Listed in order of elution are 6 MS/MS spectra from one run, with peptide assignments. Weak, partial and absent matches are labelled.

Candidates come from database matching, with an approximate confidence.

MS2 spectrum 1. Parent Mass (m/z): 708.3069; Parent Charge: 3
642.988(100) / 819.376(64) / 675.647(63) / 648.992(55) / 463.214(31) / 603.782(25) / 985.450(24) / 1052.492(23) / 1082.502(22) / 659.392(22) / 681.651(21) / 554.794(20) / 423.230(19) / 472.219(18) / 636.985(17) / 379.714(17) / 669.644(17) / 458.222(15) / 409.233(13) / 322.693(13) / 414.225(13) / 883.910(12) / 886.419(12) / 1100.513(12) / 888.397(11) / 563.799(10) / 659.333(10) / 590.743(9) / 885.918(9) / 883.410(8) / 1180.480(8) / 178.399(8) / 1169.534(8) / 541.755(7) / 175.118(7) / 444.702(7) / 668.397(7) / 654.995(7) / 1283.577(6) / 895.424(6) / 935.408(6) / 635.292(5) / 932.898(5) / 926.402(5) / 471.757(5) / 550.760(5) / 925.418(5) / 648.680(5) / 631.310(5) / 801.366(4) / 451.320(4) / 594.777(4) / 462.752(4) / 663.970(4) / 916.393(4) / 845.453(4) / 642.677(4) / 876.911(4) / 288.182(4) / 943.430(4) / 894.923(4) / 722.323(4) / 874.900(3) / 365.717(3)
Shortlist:
1. [+304.2071]-RNS[+79.9663]NSPPS[+79.9663]PSSMNQR - very high
PTMs: a TMTpro tag on the N-terminus, phosphorylation on S3 and phosphorylation on S8
Calculated mass: 2121.8989 Da
Precursor error: -0.0 ppm
Marked peaks:
642.988(100) "unassigned" / 819.376(64) "y7" / 675.647(63) "p-H3PO4 3+" / 648.992(55) "unassigned" / 463.214(31) "b5-H2O 2+" / 603.782(25) "b8-H3PO4 2+" / 985.450(24) "y9-H3PO4" / 1052.492(23) "unassigned" / 1082.502(22) "y10-H3PO4" / 659.392(22) "unassigned" / 681.651(21) "unassigned" / 554.794(20) "unassigned" / 423.230(19) "b5-H3PO4 2+" / 472.219(18) "b5 2+" / 636.985(17) "unassigned" / 379.714(17) "b4-H3PO4 2+" / 669.644(17) "unassigned" / 458.222(15) "unassigned" / 409.233(13) "unassigned" / 322.693(13) "b3-H3PO4 2+" / 414.225(13) "unassigned" / 883.910(12) "unassigned" / 886.419(12) "unassigned" / 1100.513(12) "unassigned" / 888.397(11) "y8-H3PO4" / 563.799(10) "unassigned" / 659.333(10) "unassigned" / 590.743(9) "y10 2+" / 885.918(9) "unassigned" / 883.410(8) "unassigned" / 1180.480(8) "y10" / 178.399(8) "unassigned" / 1169.534(8) "y11-H3PO4" / 541.755(7) "y10-H3PO4 2+" / 175.118(7) "y1" / 444.702(7) "y8-H3PO4 2+" / 668.397(7) "unassigned" / 654.995(7) "unassigned" / 1283.577(6) "y12-H3PO4" / 895.424(6) "unassigned" / 935.408(6) "unassigned" / 635.292(5) "y5" / 932.898(5) "unassigned" / 926.402(5) "b5-NH3" / 471.757(5) "b6-H3PO4 2+" / 550.760(5) "unassigned" / 925.418(5) "b5-H2O" / 648.680(5) "unassigned" / 631.310(5) "unassigned" / 801.366(4) "y7-H2O" / 451.320(4) "unassigned" / 594.777(4) "unassigned" / 462.752(4) "unassigned" / 663.970(4) "unassigned" / 916.393(4) "unassigned" / 845.453(4) "b5-H3PO4" / 642.677(4) "unassigned" / 876.911(4) "unassigned" / 288.182(4) "b2 2+" / 943.430(4) "b5" / 894.923(4) "unassigned" / 722.323(4) "y6" / 874.900(3) "unassigned" / 365.717(3) "unassigned"

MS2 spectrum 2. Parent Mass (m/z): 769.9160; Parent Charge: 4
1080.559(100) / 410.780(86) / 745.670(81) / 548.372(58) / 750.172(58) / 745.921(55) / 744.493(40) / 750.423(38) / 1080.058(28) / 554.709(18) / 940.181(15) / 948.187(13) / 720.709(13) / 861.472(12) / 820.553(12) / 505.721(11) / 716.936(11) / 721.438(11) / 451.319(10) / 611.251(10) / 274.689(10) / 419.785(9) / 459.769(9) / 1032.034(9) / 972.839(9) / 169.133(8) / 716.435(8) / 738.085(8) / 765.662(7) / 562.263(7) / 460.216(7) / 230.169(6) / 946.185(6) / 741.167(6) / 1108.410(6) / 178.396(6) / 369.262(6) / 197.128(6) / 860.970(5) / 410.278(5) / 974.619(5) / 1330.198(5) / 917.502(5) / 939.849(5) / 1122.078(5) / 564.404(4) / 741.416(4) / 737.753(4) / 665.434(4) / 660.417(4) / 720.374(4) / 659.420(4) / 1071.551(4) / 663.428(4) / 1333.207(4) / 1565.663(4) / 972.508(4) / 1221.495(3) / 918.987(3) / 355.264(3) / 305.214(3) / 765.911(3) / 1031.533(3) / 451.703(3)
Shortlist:
1. [+304.2071]-K[+304.2071]T[+79.9663]PPEDC[+57.0215]EGPFRPAEILK[+304.2071] - high
PTMs: a TMTpro tag on the N-terminus, a TMTpro tag on K1, phosphorylation on T2, carbamidomethylation on C7 and a TMTpro tag on K18
Calculated mass: 3075.6286 Da
Precursor error: +2.0 ppm
Marked peaks:
1080.559(100) "unassigned" / 410.780(86) "b2-H3PO4 2+" / 745.670(81) "unassigned" / 548.372(58) "unassigned" / 750.172(58) "unassigned" / 745.921(55) "unassigned" / 744.493(40) "unassigned" / 750.423(38) "unassigned" / 1080.058(28) "y16 2+" / 554.709(18) "unassigned" / 940.181(15) "unassigned" / 948.187(13) "unassigned" / 720.709(13) "unassigned" / 861.472(12) "unassigned" / 820.553(12) "b2-H3PO4" / 505.721(11) "unassigned" / 716.936(11) "y10 2+ 13C" / 721.438(11) "unassigned" / 451.319(10) "y1" / 611.251(10) "unassigned" / 274.689(10) "unassigned" / 419.785(9) "unassigned" / 459.769(9) "b2 2+" / 1032.034(9) "unassigned" / 972.839(9) "unassigned" / 169.133(8) "unassigned" / 716.435(8) "y10 2+" / 738.085(8) "unassigned" / 765.662(7) "p-NH3 4+" / 562.263(7) "unassigned" / 460.216(7) "unassigned" / 230.169(6) "unassigned" / 946.185(6) "unassigned" / 741.167(6) "unassigned" / 1108.410(6) "unassigned" / 178.396(6) "unassigned" / 369.262(6) "b1 2+" / 197.128(6) "unassigned" / 860.970(5) "y12 2+" / 410.278(5) "unassigned" / 974.619(5) "y6" / 1330.198(5) "unassigned" / 917.502(5) "unassigned" / 939.849(5) "unassigned" / 1122.078(5) "unassigned" / 564.404(4) "y2" / 741.416(4) "unassigned" / 737.753(4) "unassigned" / 665.434(4) "unassigned" / 660.417(4) "unassigned" / 720.374(4) "y16 3+" / 659.420(4) "unassigned" / 1071.551(4) "y16-NH3 2+" / 663.428(4) "unassigned" / 1333.207(4) "unassigned" / 1565.663(4) "unassigned" / 972.508(4) "unassigned" / 1221.495(3) "unassigned" / 918.987(3) "unassigned" / 355.264(3) "unassigned" / 305.214(3) "cleaved tag" / 765.911(3) "p-NH3 4+ 13C" / 1031.533(3) "y15 2+" / 451.703(3) "unassigned"

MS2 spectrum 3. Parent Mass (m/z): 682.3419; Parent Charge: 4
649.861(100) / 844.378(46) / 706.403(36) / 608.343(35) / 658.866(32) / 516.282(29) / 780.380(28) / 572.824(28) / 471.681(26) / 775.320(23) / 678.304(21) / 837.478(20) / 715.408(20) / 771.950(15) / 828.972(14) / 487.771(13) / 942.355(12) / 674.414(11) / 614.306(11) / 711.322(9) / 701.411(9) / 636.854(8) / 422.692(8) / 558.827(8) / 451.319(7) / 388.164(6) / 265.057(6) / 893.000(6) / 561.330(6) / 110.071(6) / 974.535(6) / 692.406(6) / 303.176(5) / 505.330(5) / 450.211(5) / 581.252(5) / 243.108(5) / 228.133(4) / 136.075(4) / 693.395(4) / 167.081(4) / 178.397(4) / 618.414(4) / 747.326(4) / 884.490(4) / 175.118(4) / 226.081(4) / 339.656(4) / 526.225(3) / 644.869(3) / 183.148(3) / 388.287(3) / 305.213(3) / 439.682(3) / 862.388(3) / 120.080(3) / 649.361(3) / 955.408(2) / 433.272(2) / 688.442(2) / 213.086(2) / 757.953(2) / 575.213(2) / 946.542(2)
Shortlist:
1. [+304.2071]-QGAIYHGLATLLNQPS[+79.9663]PMM[+15.9949]QR - high
2. [+304.2071]-QGAIYHGLATLLNQPS[+79.9663]PM[+15.9949]MQR - very low
PTMs: a TMTpro tag on the N-terminus, phosphorylation on S16 and oxidation on M19
Calculated mass: 2725.3406 Da
Precursor error: -0.8 ppm
Marked peaks for the leading candidate:
649.861(100) "b10-H2O 2+" / 844.378(46) "y7-H3PO4" / 706.403(36) "b11-H2O 2+" / 608.343(35) "b9 2+" / 658.866(32) "b10 2+" / 516.282(29) "b7 2+" / 780.380(28) "unassigned" / 572.824(28) "b8 2+" / 471.681(26) "y7 2+" / 775.320(23) "unassigned" / 678.304(21) "y5" / 837.478(20) "b5" / 715.408(20) "b11 2+" / 771.950(15) "b12 2+" / 828.972(14) "b13 2+" / 487.771(13) "b6 2+" / 942.355(12) "y7" / 674.414(11) "b4" / 614.306(11) "y5-CH4SO" / 711.322(9) "unassigned" / 701.411(9) "unassigned" / 636.854(8) "unassigned" / 422.692(8) "y7-H3PO4 2+" / 558.827(8) "unassigned" / 451.319(7) "unassigned" / 388.164(6) "unassigned" / 265.057(6) "internal PS[+79.9663]" / 893.000(6) "b14 2+" / 561.330(6) "b3" / 110.071(6) "immonium H" / 974.535(6) "b6" / 692.406(6) "unassigned" / 303.176(5) "y2" / 505.330(5) "unassigned" / 450.211(5) "y3" / 581.252(5) "y4" / 243.108(5) "internal NQ" / 228.133(4) "internal LN" / 136.075(4) "immonium Y" / 693.395(4) "unassigned" / 167.081(4) "unassigned" / 178.397(4) "unassigned" / 618.414(4) "unassigned" / 747.326(4) "y6-H3PO4" / 884.490(4) "b14-NH3 2+" / 175.118(4) "y1" / 226.081(4) "unassigned" / 339.656(4) "y5 2+" / 526.225(3) "unassigned" / 644.869(3) "unassigned" / 183.148(3) "unassigned" / 388.287(3) "unassigned" / 305.213(3) "cleaved tag" / 439.682(3) "y7-CH4SO 2+" / 862.388(3) "unassigned" / 120.080(3) "unassigned" / 649.361(3) "unassigned" / 955.408(2) "unassigned" / 433.272(2) "b1" / 688.442(2) "unassigned" / 213.086(2) "unassigned" / 757.953(2) "unassigned" / 575.213(2) "unassigned" / 946.542(2) "a6"

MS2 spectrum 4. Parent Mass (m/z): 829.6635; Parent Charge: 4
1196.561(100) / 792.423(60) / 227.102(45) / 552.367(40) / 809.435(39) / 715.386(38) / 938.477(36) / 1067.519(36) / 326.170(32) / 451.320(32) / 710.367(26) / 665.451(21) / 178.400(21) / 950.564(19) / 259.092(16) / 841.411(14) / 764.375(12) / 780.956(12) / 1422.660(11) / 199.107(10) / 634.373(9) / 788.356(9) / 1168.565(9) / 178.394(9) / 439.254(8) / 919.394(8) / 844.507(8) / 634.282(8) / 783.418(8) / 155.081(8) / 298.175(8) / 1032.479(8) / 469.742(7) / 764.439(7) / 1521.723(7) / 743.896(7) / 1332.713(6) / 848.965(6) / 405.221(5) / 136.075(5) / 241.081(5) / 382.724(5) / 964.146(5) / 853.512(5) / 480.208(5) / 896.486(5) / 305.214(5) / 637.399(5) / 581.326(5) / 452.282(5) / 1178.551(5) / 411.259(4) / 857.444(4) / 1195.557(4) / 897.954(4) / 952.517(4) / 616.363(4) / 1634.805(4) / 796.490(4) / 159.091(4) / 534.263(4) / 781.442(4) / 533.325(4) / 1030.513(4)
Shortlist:
1. [+304.2071]-FEEVEEEPEVIPGPPSES[+79.9663]PGMLTK[+304.2071] - moderate
2. [+304.2071]-FEEVEEEPEVIPGPPS[+79.9663]ESPGMLTK[+304.2071] - very low
Marked peaks for the leading candidate:
1196.561(100) "b7" / 792.423(60) "y13-H3PO4 2+" / 227.102(45) "internal EP" / 552.367(40) "y2" / 809.435(39) "b4" / 715.386(38) "y11-H3PO4 2+" / 938.477(36) "b5" / 1067.519(36) "b6" / 326.170(32) "internal PEV" / 451.320(32) "y1" / 710.367(26) "b3" / 665.451(21) "y3" / 178.400(21) "unassigned" / 950.564(19) "y6" / 259.092(16) "internal EE" / 841.411(14) "y13 2+" / 764.375(12) "y11 2+" / 780.956(12) "unassigned" / 1422.660(11) "b9" / 199.107(10) "internal EP-CO" / 634.373(9) "unassigned" / 788.356(9) "unassigned" / 1168.565(9) "a7" / 178.394(9) "unassigned" / 439.254(8) "internal PEVI" / 919.394(8) "unassigned" / 844.507(8) "unassigned" / 634.282(8) "unassigned" / 783.418(8) "unassigned" / 155.081(8) "internal PG" / 298.175(8) "unassigned" / 1032.479(8) "unassigned" / 469.742(7) "unassigned" / 764.439(7) "unassigned" / 1521.723(7) "b10" / 743.896(7) "y12-H3PO4 2+" / 1332.713(6) "y10-H3PO4" / 848.965(6) "y14-H3PO4 2+" / 405.221(5) "unassigned" / 136.075(5) "unassigned" / 241.081(5) "internal EE-H2O" / 382.724(5) "unassigned" / 964.146(5) "unassigned" / 853.512(5) "y5" / 480.208(5) "unassigned" / 896.486(5) "unassigned" / 305.214(5) "cleaved tag" / 637.399(5) "unassigned" / 581.326(5) "b2" / 452.282(5) "b1" / 1178.551(5) "b7-H2O" / 411.259(4) "unassigned" / 857.444(4) "unassigned" / 1195.557(4) "unassigned" / 897.954(4) "y14 2+" / 952.517(4) "unassigned" / 616.363(4) "unassigned" / 1634.805(4) "b11" / 796.490(4) "y4" / 159.091(4) "unassigned" / 534.263(4) "unassigned" / 781.442(4) "a4" / 533.325(4) "unassigned" / 1030.513(4) "unassigned"

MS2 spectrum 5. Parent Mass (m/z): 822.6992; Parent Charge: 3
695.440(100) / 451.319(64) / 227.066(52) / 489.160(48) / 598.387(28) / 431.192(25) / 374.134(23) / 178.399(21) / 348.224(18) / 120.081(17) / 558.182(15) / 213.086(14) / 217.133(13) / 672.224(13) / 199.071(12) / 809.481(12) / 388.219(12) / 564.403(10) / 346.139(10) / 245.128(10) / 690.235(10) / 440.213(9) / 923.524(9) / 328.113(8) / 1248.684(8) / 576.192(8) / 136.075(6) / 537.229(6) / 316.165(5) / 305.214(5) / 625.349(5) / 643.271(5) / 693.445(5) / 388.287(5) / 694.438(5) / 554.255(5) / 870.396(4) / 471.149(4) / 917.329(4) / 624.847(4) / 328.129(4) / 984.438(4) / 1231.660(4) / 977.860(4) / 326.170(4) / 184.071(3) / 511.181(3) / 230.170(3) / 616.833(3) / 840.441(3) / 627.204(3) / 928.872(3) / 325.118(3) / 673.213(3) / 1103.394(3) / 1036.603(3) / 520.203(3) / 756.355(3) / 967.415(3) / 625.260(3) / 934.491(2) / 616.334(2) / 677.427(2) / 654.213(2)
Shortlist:
1. [+42.0106]-S[+79.9663]DFDSNPFADPDLNNPFK[+304.2071] - very high
PTMs: acetylation on the N-terminus, phosphorylation on S1 and a TMTpro tag on K18
Calculated mass: 2465.0749 Da
Precursor error: +0.4 ppm
Marked peaks:
695.440(100) "y3" / 451.319(64) "y1" / 227.066(52) "b2-H3PO4" / 489.160(48) "b4-H3PO4" / 598.387(28) "y2" / 431.192(25) "internal PFAD" / 374.134(23) "b3-H3PO4" / 178.399(21) "unassigned" / 348.224(18) "y3 2+" / 120.081(17) "immonium F" / 558.182(15) "unassigned" / 213.086(14) "internal DP" / 217.133(13) "internal PF-CO" / 672.224(13) "unassigned" / 199.071(12) "unassigned" / 809.481(12) "y4" / 388.219(12) "unassigned" / 564.403(10) "unassigned" / 346.139(10) "unassigned" / 245.128(10) "internal PF" / 690.235(10) "b6-H3PO4" / 440.213(9) "internal PDLN" / 923.524(9) "y5" / 328.113(8) "internal DPD" / 1248.684(8) "y8" / 576.192(8) "b5-H3PO4" / 136.075(6) "unassigned" / 537.229(6) "unassigned" / 316.165(5) "internal PFA" / 305.214(5) "cleaved tag" / 625.349(5) "y8 2+ 13C" / 643.271(5) "internal PFADPD" / 693.445(5) "unassigned" / 388.287(5) "unassigned" / 694.438(5) "unassigned" / 554.255(5) "internal PDLNN" / 870.396(4) "unassigned" / 471.149(4) "unassigned" / 917.329(4) "unassigned" / 624.847(4) "y8 2+" / 328.129(4) "unassigned" / 984.438(4) "unassigned" / 1231.660(4) "y8-NH3" / 977.860(4) "unassigned" / 326.170(4) "internal PDL" / 184.071(3) "unassigned" / 511.181(3) "unassigned" / 230.170(3) "unassigned" / 616.833(3) "y8-NH3 2+ 13C" / 840.441(3) "unassigned" / 627.204(3) "unassigned" / 928.872(3) "unassigned" / 325.118(3) "unassigned" / 673.213(3) "unassigned" / 1103.394(3) "unassigned" / 1036.603(3) "y6" / 520.203(3) "unassigned" / 756.355(3) "unassigned" / 967.415(3) "unassigned" / 625.260(3) "unassigned" / 934.491(2) "unassigned" / 616.334(2) "y8-NH3 2+" / 677.427(2) "y3-H2O" / 654.213(2) "unassigned"

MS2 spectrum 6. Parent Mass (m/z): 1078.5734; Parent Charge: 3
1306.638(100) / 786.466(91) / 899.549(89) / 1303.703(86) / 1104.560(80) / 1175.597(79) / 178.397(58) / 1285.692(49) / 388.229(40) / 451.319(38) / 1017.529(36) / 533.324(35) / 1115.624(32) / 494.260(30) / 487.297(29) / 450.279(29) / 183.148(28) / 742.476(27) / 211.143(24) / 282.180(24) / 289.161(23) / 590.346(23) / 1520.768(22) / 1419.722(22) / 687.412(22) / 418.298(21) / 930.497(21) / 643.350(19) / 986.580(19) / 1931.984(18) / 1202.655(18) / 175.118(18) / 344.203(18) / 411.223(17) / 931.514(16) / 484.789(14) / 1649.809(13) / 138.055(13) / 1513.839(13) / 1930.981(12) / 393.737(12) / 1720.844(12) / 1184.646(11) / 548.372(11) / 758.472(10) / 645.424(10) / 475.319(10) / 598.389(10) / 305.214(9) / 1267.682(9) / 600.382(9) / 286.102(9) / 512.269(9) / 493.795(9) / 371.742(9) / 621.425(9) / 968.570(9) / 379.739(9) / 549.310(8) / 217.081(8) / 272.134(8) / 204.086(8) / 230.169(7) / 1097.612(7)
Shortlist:
1. [+304.2071]-IDGPVISESTPIAETIMASSNESLVVNR - very high
PTMs: a TMTpro tag on the N-terminus
Calculated mass: 3232.6822 Da
Precursor error: +5.0 ppm
Marked peaks:
1306.638(100) "y12" / 786.466(91) "b5" / 899.549(89) "b6" / 1303.703(86) "b10" / 1104.560(80) "y10" / 1175.597(79) "y11" / 178.397(58) "unassigned" / 1285.692(49) "b10-H2O" / 388.229(40) "y3" / 451.319(38) "unassigned" / 1017.529(36) "y9" / 533.324(35) "b2" / 1115.624(32) "b8" / 494.260(30) "unassigned" / 487.297(29) "y4" / 450.279(29) "unassigned" / 183.148(28) "internal PI-CO" / 742.476(27) "unassigned" / 211.143(24) "internal PI" / 282.180(24) "internal PIA" / 289.161(23) "y2" / 590.346(23) "b3" / 1520.768(22) "y14" / 1419.722(22) "y13" / 687.412(22) "unassigned" / 418.298(21) "b1" / 930.497(21) "y8" / 643.350(19) "unassigned" / 986.580(19) "b7" / 1931.984(18) "y18 13C" / 1202.655(18) "b9" / 175.118(18) "y1" / 344.203(18) "unassigned" / 411.223(17) "internal PIAE" / 931.514(16) "unassigned" / 484.789(14) "unassigned" / 1649.809(13) "y15" / 138.055(13) "unassigned" / 1513.839(13) "b12" / 1930.981(12) "y18" / 393.737(12) "unassigned" / 1720.844(12) "y16" / 1184.646(11) "b9-H2O" / 548.372(11) "unassigned" / 758.472(10) "a5" / 645.424(10) "unassigned" / 475.319(10) "unassigned" / 598.389(10) "unassigned" / 305.214(9) "cleaved tag" / 1267.682(9) "unassigned" / 600.382(9) "y5" / 286.102(9) "unassigned" / 512.269(9) "internal PIAET" / 493.795(9) "unassigned" / 371.742(9) "unassigned" / 621.425(9) "unassigned" / 968.570(9) "b7-H2O" / 379.739(9) "unassigned" / 549.310(8) "unassigned" / 217.081(8) "internal SE" / 272.134(8) "y2-NH3" / 204.086(8) "unassigned" / 230.169(7) "unassigned" / 1097.612(7) "b8-H2O"

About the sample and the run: In terms of species, the sample is from Homo sapiens. Proteins were subjected to digestion with trypsin. The peptide ions were fragmented by HCD; the mass spectrometer was Orbitrap Fusion Lumos.